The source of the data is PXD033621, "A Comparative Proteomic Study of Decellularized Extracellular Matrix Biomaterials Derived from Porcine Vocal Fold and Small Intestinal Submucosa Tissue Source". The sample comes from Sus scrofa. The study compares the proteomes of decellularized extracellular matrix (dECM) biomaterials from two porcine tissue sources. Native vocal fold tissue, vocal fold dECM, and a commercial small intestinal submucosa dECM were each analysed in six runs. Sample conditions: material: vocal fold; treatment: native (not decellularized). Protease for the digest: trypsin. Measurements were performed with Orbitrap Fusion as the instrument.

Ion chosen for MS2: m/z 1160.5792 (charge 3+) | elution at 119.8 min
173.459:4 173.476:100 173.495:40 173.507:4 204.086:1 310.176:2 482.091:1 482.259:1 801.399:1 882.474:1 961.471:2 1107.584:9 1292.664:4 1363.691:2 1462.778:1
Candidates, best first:
#1 IESSSPTVVEGQTLDLTC(cm)VVAGQPQATITWYK (confidence 0.60)
#2 none of these (confidence 0.40)
Peak annotations: {"y9": 1107.584, "y11": 1292.664, "y12": 1363.691, "y2": 310.176, "b8": 801.399, "y13": 1462.778, "y7": 882.474}